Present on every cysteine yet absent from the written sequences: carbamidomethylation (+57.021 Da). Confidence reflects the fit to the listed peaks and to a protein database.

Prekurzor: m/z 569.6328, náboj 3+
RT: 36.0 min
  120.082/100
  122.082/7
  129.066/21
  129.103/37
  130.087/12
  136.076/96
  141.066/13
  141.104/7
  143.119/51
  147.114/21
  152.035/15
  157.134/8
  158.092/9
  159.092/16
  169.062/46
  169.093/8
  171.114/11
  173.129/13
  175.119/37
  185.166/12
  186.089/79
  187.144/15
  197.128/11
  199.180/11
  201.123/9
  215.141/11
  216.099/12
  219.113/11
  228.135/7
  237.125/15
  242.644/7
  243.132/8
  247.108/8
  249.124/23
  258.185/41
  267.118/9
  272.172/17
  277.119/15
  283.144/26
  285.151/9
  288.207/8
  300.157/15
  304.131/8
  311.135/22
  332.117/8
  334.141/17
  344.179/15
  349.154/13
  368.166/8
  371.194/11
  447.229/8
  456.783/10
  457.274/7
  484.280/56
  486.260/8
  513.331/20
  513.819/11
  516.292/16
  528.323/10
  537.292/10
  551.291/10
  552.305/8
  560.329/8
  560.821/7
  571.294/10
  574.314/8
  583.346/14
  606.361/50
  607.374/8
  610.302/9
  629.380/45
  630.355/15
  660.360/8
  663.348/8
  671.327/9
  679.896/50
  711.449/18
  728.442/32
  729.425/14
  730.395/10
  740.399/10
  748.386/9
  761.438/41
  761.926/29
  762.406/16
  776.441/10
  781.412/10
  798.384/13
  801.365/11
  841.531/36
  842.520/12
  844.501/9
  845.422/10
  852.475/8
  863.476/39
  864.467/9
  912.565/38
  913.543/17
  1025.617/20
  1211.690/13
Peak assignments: none
Proposed sequence: unidentified
Precursor neutral mass: 1705.877 Da

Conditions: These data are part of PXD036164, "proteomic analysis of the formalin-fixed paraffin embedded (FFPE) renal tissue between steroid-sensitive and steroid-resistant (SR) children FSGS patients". The sample comes from Homo sapiens. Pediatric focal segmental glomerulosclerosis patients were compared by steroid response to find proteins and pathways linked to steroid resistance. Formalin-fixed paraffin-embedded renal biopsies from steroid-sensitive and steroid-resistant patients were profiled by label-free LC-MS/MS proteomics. Sample details: material: kidney biopsy, formalin-fixed paraffin-embedded; clinical group: focal segmental glomerulosclerosis (children). The proteins had been digested by trypsin. Acquisition details: instrument Q Exactive HF, fragmentation HCD.